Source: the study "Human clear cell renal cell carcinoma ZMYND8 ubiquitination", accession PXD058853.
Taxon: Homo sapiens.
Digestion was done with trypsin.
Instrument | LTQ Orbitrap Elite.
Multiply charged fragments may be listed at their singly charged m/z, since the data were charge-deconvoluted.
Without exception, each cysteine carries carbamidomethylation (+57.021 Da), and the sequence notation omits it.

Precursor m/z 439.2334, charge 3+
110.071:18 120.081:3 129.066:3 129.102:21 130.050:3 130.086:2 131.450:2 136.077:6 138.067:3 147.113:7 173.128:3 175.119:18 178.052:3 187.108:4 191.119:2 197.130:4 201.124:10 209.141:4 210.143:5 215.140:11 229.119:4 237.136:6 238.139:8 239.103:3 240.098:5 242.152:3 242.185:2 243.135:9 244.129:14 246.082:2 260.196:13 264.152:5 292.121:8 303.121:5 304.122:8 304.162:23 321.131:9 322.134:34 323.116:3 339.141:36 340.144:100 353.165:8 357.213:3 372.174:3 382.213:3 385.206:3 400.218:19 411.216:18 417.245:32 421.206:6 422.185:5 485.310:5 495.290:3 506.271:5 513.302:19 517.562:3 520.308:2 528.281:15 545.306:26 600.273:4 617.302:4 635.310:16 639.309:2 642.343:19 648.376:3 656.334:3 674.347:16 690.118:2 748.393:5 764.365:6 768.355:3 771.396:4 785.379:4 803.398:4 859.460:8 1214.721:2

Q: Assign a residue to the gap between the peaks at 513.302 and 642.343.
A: The spacing comes out at 129.041. That corresponds to glutamate (E), residue mass 129.043.

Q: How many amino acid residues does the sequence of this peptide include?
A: 11 residues long.

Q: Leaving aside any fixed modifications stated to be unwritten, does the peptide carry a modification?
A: No modifications to list.

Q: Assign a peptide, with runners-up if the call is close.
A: KDGVLEEQIER - almost certain, 99%

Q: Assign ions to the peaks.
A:
mz,ion
175.119,y1
244.129,b2
264.152,y4-18(2+)
304.162,y2
372.174,int. LEE
382.213,b4-18
385.206,int. DGVL
400.218,b4
417.245,y3
485.310,a5
495.290,b5-18
513.302,b5
528.281,y4-17
545.306,y4
642.343,b6
656.334,y5-18
674.347,y5
771.396,b7
785.379,y6-18
803.398,y6